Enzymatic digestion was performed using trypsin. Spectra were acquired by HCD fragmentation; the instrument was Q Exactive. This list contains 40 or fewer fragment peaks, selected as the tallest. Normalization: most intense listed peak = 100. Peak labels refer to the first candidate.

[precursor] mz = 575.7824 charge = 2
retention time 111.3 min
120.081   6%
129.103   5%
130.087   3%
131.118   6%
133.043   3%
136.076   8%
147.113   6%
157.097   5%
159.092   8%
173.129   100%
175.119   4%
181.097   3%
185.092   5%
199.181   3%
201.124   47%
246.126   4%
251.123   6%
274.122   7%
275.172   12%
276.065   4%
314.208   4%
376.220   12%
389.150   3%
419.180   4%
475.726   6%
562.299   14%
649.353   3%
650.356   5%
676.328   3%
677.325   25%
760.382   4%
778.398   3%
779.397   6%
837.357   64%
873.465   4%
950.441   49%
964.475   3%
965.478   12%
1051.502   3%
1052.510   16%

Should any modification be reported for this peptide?
Yes. What should be reported: carbamidomethylation on C4.

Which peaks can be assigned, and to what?
mz,ion
147.113,y1 +K
275.172,y3 +GA
376.220,y4 +T
562.299,y5 +W
677.325,y6 +D
837.357,y7 +C[Carbamidomethyl]
419.180,y7^2+
950.441,y8 +L
475.726,y8^2+
201.124,b2 +SL
314.208,b3 +L
129.103,y1-H2O
130.087,y1-NH3
173.129,a2
246.126,internal-LC[Carbamidomethyl]-CO
274.122,internal-LC[Carbamidomethyl]
276.065,internal-C[Carbamidomethyl]D
389.150,internal-LC[Carbamidomethyl]D
133.043,C(cam) immonium
159.092,W immonium

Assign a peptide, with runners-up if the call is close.
SLLC[Carbamidomethyl]DWTGAK, 0.99

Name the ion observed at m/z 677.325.
The ion observed at m/z 677.325 is y6. It represents the last 6 residues (DWTGAK), charge 1+.

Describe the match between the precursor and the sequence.
The m/z calculates to 575.7817, so the error is +1.2 ppm.

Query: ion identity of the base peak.
The annotation at m/z 173.129 is a2, which stands for the first 2 residues (SL), charge 1+, minus CO.